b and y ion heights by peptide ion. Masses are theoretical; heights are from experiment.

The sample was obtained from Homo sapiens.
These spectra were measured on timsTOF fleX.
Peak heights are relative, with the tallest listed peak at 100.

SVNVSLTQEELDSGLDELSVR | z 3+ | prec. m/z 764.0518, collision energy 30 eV
<peaks>
274.187 = 37 = y2
301.151 = 37 = b3
361.219 = 35 = y3
400.219 = 68 = b4
474.303 = 68 = y4
487.251 = 27 = b5
488.259 = 100 = y9 2+
600.335 = 99 = b6
602.314 = 60 = y11 2+
603.346 = 38 = y5
701.383 = 26 = b7
718.373 = 94 = y6
731.357 = 39 = y13 2+
829.441 = 26 = b8
831.457 = 34 = y7
845.910 = 47 = y15 2+
888.479 = 46 = y8
945.968 = 18 = y17 2+
958.484 = 5 = b9
975.511 = 17 = y9
995.502 = 39 = y18 2+
1087.527 = 45 = b10
1090.537 = 44 = y10
1203.622 = 11 = y11
1332.664 = 14 = y12
1459.691 = 16 = b14
</peaks>

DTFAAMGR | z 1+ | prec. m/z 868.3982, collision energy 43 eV
<peaks>
217.082 = 100 = b2
364.150 = 63 = b3
434.218 = 42 = y4
435.187 = 63 = b4
506.225 = 35 = b5
637.265 = 50 = b6
753.371 = 66 = y7
</peaks>

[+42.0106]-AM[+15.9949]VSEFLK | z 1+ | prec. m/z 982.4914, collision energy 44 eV
<peaks>
261.090 = 87 = b2
360.159 = 62 = b3
407.265 = 25 = y3
447.191 = 76 = b4
536.308 = 93 = y4
576.233 = 100 = b5
623.340 = 65 = y5
722.408 = 74 = y6
723.302 = 51 = b6
836.386 = 45 = b7
</peaks>

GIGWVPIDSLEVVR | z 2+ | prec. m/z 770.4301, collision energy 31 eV
<peaks>
228.134 = 35 = b3
414.214 = 29 = b4
502.298 = 13 = y4
513.282 = 100 = b5
615.382 = 21 = y5
702.414 = 4 = y6
817.441 = 28 = y7
838.446 = 3 = b8
930.525 = 24 = y8
1027.578 = 96 = y9
1126.647 = 37 = y10
1369.747 = 26 = y12
</peaks>

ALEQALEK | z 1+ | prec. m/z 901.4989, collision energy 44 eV
<peaks>
442.230 = 93 = b4
513.267 = 43 = b5
626.351 = 46 = b6
717.378 = 38 = y6
755.393 = 100 = b7
</peaks>

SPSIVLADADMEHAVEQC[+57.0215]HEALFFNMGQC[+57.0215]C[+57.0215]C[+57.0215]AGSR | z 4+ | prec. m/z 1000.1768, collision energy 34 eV
<peaks>
272.124 = 57 = b3
319.172 = 45 = y3
390.210 = 29 = y4
435.654 = 67 = y7 2+
484.277 = 51 = b5
499.684 = 75 = y8 2+
528.194 = 61 = y9 2+
550.240 = 46 = y5
593.715 = 21 = y10 2+
597.361 = 42 = b6
650.736 = 45 = y11 2+
668.398 = 100 = b7
710.271 = 54 = y6
719.338 = 43 = b14 2+
783.425 = 23 = b8
797.805 = 51 = y13 2+
870.302 = 43 = y7
998.360 = 37 = y8
1055.382 = 41 = y9
1166.960 = 45 = y19 2+
1202.549 = 38 = b22 2+
1300.465 = 20 = y11
1349.617 = 20 = b24 2+
1406.639 = 23 = b25 2+
1447.533 = 23 = y12
</peaks>

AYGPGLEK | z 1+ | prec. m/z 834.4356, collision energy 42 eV
<peaks>
276.155 = 100 = y2
389.239 = 30 = y3
446.203 = 44 = b5
543.314 = 56 = y5
559.287 = 86 = b6
600.335 = 96 = y6
688.330 = 31 = b7
763.398 = 73 = y7
</peaks>

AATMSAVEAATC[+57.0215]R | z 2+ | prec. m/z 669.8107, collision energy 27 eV
<peaks>
244.129 = 99 = b3
375.170 = 46 = b4
436.197 = 58 = y3
507.234 = 58 = y4
533.239 = 42 = b6
578.271 = 50 = y5
632.307 = 75 = b7
707.314 = 100 = y6
761.350 = 55 = b8
806.383 = 100 = y7
832.387 = 47 = b9
877.420 = 23 = y8
903.424 = 35 = b10
964.452 = 58 = y9
</peaks>

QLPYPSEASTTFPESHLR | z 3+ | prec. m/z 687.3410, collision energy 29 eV
<peaks>
288.203 = 20 = y2
512.294 = 12 = y4
544.280 = 22 = y9 2+
623.315 = 17 = y11 2+
641.337 = 14 = y5
687.836 = 31 = y12 2+
731.352 = 27 = y13 2+
738.389 = 24 = y6
779.878 = 100 = y14 2+
815.393 = 18 = b7
861.410 = 22 = y15 2+
885.458 = 9 = y7
886.430 = 12 = b8
909.936 = 45 = y16 2+
966.479 = 18 = y17 2+
986.505 = 19 = y8
1087.553 = 10 = y9
1174.585 = 26 = y10
1175.558 = 20 = b11
1245.622 = 3 = y11
1322.626 = 12 = b12
</peaks>

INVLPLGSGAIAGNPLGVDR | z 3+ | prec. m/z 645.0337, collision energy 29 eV
<peaks>
327.203 = 67 = b3
328.690 = 74 = y6 2+
389.214 = 100 = y3
440.287 = 38 = b4
446.236 = 50 = y4
559.320 = 52 = y5
650.424 = 25 = b6
656.373 = 62 = y6
747.407 = 69 = y16 2+
794.477 = 23 = b8
803.949 = 71 = y17 2+
827.437 = 45 = y8
851.499 = 60 = b9
898.474 = 45 = y9
922.536 = 29 = b10
1011.558 = 8 = y10
1035.620 = 53 = b11
1082.595 = 26 = y11
1106.657 = 41 = b12
</peaks>

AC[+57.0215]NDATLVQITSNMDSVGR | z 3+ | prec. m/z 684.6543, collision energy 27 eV
<peaks>
433.195 = 70 = y8 2+
461.145 = 55 = b4
483.719 = 61 = y9 2+
532.182 = 76 = b5
533.268 = 57 = y5
540.261 = 58 = y10 2+
604.290 = 72 = y11 2+
633.230 = 77 = b6
653.825 = 76 = y12 2+
664.308 = 48 = y6
710.367 = 49 = y13 2+
746.314 = 64 = b7
760.891 = 47 = y14 2+
778.351 = 53 = y7
845.382 = 81 = b8
865.383 = 100 = y8
910.944 = 73 = y17 2+
966.431 = 62 = y9
973.441 = 21 = b9
1079.515 = 45 = y10
1086.525 = 98 = b10
1187.573 = 9 = b11
1207.574 = 14 = y11
</peaks>

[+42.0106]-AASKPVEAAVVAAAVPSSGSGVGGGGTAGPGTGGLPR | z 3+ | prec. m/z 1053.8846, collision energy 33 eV
<peaks>
442.277 = 63 = y4
604.338 = 58 = b13 2+
639.856 = 100 = b14 2+
689.390 = 72 = b15 2+
754.421 = 40 = y8
796.420 = 22 = b8
811.442 = 52 = y9
867.457 = 79 = b9
882.479 = 42 = y10
891.940 = 67 = y22 2+
966.525 = 57 = b10
975.021 = 59 = b22 2+
1040.548 = 62 = y12
1065.594 = 44 = b11
1136.631 = 36 = b12
1139.587 = 88 = b27 2+
1175.106 = 81 = b28 2+
1207.668 = 9 = b13
1211.613 = 48 = y15
1278.705 = 8 = b14
1377.774 = 34 = b15
</peaks>

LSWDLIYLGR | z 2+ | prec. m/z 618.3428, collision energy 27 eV
<peaks>
387.203 = 53 = b3
502.230 = 100 = b4
508.288 = 86 = y4
621.372 = 19 = y5
734.456 = 60 = y6
849.483 = 47 = y7
891.461 = 31 = b7
1035.562 = 47 = y8
1122.594 = 47 = y9
</peaks>

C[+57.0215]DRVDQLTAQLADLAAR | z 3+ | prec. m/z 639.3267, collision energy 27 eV
<peaks>
317.193 = 20 = y3
387.664 = 21 = b6 2+
429.246 = 26 = y8 2+
430.277 = 21 = y4
432.166 = 18 = b3
444.206 = 51 = b7 2+
464.764 = 18 = y9 2+
494.729 = 100 = b8 2+
515.288 = 22 = y10 2+
530.248 = 23 = b9 2+
545.304 = 31 = y5
594.277 = 27 = b10 2+
616.341 = 97 = y6
646.261 = 13 = b5
650.819 = 62 = b11 2+
686.338 = 25 = b12 2+
693.373 = 22 = y13 2+
729.425 = 73 = y7
743.851 = 18 = b13 2+
774.320 = 23 = b6
835.912 = 16 = b15 2+
857.484 = 60 = y8
871.431 = 16 = b16 2+
887.404 = 33 = b7
928.521 = 26 = y9
988.452 = 24 = b8
1029.569 = 14 = y10
1059.489 = 19 = b9
1187.547 = 18 = b10
</peaks>